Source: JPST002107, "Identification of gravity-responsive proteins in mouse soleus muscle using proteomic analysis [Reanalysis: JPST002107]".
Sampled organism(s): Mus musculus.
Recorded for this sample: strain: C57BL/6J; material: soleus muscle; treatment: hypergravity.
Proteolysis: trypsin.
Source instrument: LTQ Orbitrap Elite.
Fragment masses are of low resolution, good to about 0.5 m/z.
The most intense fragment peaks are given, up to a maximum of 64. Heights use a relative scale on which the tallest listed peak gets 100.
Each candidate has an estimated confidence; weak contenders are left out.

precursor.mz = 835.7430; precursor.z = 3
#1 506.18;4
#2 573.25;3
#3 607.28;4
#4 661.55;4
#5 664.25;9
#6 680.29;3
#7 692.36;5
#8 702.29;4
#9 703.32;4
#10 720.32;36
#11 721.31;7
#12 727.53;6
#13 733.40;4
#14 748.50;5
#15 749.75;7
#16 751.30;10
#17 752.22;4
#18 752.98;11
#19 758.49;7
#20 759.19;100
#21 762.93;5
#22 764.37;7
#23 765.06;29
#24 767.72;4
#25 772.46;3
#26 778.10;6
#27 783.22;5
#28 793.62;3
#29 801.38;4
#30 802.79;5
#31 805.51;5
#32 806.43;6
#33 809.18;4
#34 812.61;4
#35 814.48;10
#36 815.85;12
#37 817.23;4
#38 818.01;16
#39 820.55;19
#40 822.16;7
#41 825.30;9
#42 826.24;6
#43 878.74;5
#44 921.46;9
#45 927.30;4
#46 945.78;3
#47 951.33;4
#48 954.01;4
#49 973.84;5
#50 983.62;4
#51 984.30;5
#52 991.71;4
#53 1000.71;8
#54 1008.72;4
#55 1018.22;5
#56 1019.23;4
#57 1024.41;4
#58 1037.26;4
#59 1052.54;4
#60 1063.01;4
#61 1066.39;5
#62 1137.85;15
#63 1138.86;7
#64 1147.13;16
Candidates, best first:
#1 VIPAADLSEQISTAGTEASGTGNM(+57.02)K: moderate, 65%
#2 VIPAADLSEQISTAGTEASGTGNMK(+57.02): very low, 10%
The doubt is over which residue is modified.
Observed mass: 2504.207 Da
Fragment annotation for the leading candidate:
506.18 → y4
607.28 → y5
664.25 → y6
680.29 → b7
751.30 → y7
752.22 → y7 isotope
921.46 → b19 2+
951.33 → y9
1024.41 → b10
1052.54 → y10
1137.85 → y23-H2O 2+ or b11
1147.13 → y23 2+